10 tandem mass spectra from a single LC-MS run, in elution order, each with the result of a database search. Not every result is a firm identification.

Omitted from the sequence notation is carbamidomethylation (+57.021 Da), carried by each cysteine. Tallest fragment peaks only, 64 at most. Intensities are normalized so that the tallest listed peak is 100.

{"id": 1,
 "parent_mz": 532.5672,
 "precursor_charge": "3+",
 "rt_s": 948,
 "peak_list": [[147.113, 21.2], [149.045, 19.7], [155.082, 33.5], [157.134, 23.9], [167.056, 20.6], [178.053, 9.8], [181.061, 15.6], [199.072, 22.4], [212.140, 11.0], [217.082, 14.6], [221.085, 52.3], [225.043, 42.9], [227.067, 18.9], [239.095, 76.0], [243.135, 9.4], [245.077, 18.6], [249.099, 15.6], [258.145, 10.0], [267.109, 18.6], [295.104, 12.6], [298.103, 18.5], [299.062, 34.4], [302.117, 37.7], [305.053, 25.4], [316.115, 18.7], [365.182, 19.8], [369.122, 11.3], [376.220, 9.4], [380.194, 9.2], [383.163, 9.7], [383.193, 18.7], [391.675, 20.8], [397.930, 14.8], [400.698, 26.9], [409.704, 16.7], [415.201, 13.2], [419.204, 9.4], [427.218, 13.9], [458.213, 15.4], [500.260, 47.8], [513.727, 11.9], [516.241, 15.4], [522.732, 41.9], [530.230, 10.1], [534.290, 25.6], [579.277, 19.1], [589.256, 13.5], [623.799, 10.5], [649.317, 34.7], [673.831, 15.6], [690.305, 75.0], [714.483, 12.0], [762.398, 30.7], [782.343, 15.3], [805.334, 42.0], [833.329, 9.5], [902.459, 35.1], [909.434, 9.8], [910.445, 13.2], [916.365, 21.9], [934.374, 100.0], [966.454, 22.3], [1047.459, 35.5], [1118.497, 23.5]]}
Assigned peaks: none made
Best match: unassigned

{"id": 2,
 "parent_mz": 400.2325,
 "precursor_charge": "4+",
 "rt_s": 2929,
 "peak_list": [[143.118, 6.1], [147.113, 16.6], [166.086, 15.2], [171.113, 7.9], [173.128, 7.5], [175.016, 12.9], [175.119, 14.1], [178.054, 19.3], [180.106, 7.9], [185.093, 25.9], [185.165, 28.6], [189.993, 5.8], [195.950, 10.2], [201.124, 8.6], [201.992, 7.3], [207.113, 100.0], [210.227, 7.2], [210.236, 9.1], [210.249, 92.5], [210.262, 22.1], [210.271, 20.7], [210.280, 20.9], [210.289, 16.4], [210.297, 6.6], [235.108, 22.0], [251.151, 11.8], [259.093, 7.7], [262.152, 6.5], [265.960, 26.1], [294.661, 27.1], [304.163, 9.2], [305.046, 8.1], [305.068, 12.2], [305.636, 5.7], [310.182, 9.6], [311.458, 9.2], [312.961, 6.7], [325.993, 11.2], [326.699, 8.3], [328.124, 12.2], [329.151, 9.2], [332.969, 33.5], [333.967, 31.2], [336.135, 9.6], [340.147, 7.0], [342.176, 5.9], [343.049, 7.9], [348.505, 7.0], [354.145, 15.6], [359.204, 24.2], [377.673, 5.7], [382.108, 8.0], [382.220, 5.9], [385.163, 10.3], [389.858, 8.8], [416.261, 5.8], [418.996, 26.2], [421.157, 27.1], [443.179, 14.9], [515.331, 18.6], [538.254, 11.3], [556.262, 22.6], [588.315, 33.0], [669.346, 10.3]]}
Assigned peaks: none made
Best match: no peptide assigned

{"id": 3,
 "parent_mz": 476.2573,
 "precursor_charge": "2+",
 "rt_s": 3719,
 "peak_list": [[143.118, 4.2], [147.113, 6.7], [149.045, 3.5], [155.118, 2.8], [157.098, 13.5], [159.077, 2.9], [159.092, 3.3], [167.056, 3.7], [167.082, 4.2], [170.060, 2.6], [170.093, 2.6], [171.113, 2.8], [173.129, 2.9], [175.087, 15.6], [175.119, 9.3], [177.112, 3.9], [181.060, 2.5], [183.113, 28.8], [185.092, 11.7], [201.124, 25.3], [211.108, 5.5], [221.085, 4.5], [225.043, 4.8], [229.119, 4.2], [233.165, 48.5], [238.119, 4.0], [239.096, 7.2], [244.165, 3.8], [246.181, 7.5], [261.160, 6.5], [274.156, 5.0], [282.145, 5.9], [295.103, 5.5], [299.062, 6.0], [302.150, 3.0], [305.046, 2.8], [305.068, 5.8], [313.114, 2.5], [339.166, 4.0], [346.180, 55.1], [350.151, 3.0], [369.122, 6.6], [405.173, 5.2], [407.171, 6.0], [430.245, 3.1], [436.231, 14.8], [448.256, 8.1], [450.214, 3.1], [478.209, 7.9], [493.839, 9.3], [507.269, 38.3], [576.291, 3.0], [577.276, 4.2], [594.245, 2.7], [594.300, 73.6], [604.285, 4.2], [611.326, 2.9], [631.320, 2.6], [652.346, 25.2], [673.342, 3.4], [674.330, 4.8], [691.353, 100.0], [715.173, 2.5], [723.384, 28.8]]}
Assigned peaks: {"y1": 175.119, "y4": 436.231, "y5": 507.269, "y6": 594.300, "y7": 691.353, "y7(2+)": 346.180, "b2": 261.160, "y6-H2O": 576.291, "y6-NH3": 577.276, "y7-H2O": 673.342, "y7-NH3": 674.330, "a2": 233.165, "internal-PS-CO": 157.098, "internal-SA": 159.077, "internal-PS-H2O": 167.082, "internal-PS": 185.092}
Best match: LFPSAGGFR
Confidence: 90%
Matched intensity: 56%
Bonds covered: 5 of 8
Residues the ladder does not order: L1-F2, G6-F8

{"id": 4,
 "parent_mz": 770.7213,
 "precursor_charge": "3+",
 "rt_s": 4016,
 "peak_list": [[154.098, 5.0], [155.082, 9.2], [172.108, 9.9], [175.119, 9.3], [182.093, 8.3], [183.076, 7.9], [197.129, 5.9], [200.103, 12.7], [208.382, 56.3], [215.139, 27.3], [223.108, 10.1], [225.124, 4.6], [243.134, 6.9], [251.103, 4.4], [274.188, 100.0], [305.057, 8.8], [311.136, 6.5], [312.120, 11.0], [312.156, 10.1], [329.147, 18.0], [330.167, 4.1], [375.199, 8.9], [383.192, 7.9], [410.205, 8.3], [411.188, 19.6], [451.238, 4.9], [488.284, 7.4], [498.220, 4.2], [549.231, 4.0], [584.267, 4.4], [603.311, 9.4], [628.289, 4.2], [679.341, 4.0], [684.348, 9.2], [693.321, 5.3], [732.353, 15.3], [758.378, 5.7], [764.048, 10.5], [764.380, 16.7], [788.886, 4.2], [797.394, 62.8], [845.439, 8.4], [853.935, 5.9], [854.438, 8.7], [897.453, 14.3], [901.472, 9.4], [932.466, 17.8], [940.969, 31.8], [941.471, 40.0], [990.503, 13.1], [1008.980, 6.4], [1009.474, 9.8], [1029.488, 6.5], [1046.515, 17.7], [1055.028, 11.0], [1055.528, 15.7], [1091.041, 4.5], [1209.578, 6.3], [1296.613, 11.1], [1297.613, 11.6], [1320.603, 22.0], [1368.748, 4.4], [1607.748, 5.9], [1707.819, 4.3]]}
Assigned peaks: none made
Best match: no confident match
A peptide near this m/z would explain some peaks: ELSYNSLEDLNNK (2+, m/z 769.87): b2 243.134, b3 330.167, y3 375.199, y4 488.284, y5 603.311, y6 732.353, y7 845.439, y8 932.466, y9 1046.515, y10 1209.578, y11 1296.613

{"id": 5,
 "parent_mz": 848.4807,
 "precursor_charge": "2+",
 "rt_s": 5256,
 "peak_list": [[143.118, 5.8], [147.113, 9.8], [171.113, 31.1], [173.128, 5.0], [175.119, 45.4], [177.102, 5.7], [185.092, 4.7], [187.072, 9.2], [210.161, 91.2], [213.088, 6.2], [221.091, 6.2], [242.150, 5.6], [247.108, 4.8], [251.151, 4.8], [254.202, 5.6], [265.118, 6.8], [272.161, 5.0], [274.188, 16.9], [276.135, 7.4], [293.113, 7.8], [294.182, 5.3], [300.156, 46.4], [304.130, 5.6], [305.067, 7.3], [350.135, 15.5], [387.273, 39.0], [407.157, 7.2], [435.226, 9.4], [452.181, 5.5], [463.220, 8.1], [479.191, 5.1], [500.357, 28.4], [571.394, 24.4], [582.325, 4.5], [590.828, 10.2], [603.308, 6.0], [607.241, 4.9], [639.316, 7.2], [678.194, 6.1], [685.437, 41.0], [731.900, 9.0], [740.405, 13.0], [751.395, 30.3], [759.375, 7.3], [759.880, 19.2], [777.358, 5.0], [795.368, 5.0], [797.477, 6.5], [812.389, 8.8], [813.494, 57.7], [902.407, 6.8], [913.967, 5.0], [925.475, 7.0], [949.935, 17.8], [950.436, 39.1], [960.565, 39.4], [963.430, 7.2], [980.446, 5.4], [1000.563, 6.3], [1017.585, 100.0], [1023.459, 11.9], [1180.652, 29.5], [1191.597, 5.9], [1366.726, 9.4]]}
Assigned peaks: none made
Best match: unknown

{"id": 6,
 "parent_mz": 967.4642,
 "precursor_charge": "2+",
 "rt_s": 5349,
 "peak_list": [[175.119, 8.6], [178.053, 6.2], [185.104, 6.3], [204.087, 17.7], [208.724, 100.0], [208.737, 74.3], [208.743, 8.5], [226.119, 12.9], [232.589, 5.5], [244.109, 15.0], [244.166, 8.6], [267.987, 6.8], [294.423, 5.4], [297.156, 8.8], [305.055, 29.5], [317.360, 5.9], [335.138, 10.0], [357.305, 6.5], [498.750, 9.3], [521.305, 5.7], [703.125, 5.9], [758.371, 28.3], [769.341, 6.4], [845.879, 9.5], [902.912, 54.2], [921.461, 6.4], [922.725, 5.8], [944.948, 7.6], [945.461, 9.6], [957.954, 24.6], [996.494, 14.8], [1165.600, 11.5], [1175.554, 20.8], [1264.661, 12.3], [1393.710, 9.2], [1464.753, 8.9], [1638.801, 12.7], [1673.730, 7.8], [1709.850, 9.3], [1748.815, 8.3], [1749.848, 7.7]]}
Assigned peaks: none made
Best match: unknown

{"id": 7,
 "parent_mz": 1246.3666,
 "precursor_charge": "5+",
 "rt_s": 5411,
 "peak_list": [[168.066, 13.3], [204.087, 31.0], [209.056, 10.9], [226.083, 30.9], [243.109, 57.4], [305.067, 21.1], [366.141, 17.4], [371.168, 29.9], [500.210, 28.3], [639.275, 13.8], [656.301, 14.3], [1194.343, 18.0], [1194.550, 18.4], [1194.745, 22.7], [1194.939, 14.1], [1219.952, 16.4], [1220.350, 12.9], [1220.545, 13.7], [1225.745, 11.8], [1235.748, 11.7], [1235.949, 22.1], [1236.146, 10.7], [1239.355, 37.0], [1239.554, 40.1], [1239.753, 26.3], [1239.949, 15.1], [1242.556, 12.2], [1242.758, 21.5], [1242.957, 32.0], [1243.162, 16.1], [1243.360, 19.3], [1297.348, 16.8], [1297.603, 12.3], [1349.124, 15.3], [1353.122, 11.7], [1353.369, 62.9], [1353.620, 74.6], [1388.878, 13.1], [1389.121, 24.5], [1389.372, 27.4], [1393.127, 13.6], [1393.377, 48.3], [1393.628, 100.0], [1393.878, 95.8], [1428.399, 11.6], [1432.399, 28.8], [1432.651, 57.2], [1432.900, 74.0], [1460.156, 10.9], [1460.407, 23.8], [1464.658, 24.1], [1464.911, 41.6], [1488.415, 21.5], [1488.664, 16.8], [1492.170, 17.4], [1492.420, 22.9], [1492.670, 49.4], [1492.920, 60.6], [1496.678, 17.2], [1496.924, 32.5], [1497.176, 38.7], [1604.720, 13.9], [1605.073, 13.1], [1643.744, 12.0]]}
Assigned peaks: none made
Best match: no reliable match

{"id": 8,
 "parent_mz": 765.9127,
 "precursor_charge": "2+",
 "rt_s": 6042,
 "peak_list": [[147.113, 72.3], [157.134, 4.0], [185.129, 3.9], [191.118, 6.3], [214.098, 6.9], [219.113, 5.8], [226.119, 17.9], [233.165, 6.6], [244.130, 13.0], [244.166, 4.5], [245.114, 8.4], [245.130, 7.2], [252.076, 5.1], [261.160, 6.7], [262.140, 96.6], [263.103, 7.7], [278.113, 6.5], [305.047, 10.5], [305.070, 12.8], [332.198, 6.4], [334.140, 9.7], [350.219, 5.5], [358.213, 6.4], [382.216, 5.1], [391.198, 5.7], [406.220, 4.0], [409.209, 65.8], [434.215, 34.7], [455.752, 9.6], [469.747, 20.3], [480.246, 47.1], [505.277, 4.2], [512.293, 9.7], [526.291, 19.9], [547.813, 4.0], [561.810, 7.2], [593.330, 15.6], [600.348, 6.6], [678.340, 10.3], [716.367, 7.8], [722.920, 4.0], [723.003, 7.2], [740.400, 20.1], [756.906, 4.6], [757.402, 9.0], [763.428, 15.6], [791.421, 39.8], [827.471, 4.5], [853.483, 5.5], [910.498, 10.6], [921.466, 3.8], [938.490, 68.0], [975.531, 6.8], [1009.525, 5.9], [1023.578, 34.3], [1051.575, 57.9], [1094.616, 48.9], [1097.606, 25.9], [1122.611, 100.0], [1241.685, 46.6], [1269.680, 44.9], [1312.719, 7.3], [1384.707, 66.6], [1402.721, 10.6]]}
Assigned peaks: {"y1": 147.113, "y2": 262.140, "y3": 409.209, "y4": 480.246, "y5": 593.330, "y6": 740.400, "y7": 853.483, "y9": 1097.606, "b2": 278.113, "b3": 434.215, "b5": 678.340, "b6": 791.421, "b7": 938.490, "b7(2+)": 469.747, "b8": 1051.575, "b8(2+)": 526.291, "b9": 1122.611, "b9(2+)": 561.810, "b10": 1269.680, "b11": 1384.707, "y2-H2O": 244.130, "y2-NH3": 245.114, "y3-H2O": 391.198, "b7-NH3": 921.466, "a3": 406.220, "a6": 763.428, "a7": 910.498, "a8": 1023.578, "a9": 1094.616, "a10": 1241.685, "precursor-H2O(2+)": 756.906, "precursor-NH3(2+)": 757.402, "internal-LA-CO": 157.134, "internal-LA": 185.129, "internal-AF-CO": 191.118, "internal-AF": 219.113, "internal-FI-CO": 233.165, "internal-PF": 245.130, "internal-FI": 261.160, "internal-FD": 263.103, "internal-FLA": 332.198, "internal-AFD": 334.140, "internal-PFI": 358.213}
Best match: YNRPFIFLAFDK
Confidence: 99%
Matched intensity: 88%
Bonds covered: 9 of 11
Residues the ladder does not order: Y1-N2, P4-F5

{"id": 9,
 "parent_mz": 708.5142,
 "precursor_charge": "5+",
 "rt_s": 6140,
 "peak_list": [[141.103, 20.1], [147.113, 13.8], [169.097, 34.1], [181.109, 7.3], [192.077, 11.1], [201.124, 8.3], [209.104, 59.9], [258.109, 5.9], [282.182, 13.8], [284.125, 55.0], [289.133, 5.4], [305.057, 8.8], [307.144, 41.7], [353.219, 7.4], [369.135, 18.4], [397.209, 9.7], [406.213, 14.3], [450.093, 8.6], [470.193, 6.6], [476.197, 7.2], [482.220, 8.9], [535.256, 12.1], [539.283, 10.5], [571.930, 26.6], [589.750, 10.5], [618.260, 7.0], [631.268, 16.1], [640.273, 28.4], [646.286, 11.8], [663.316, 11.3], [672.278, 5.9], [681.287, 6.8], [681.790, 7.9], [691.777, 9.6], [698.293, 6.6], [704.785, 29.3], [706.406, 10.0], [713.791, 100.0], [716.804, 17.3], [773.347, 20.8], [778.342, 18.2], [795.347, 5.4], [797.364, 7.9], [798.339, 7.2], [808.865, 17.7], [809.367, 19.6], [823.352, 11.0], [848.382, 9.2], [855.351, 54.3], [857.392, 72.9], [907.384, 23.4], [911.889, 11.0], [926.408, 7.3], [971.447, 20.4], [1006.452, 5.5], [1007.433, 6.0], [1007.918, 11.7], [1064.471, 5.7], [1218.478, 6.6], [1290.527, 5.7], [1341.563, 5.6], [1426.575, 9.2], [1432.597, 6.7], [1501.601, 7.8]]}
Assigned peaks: none made
Best match: none found

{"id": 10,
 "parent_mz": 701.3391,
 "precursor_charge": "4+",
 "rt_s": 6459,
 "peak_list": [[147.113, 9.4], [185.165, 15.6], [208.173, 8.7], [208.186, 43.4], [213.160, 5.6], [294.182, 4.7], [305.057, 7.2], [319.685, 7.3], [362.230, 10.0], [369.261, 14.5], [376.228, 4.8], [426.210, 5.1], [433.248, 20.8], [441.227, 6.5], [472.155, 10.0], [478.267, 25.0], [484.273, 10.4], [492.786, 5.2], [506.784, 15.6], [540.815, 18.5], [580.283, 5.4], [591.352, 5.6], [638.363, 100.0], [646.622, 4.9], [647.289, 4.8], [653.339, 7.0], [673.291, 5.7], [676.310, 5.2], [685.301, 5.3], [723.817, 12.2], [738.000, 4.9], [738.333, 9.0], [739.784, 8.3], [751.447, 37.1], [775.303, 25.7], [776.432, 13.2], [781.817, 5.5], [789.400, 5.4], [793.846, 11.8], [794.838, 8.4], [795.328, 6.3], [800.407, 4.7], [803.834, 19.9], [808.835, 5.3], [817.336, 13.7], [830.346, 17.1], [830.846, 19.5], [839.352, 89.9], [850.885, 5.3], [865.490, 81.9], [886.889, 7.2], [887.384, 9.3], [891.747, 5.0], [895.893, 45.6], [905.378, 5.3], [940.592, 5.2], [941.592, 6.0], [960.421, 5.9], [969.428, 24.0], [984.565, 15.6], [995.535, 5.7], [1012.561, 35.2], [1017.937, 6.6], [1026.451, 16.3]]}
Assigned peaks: none made
Best match: unassigned

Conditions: Species: Mus musculus. The sample: material: cerebrospinal fluid. Proteins were digested with trypsin. Recorded with HCD fragmentation (instrument: Q Exactive HF).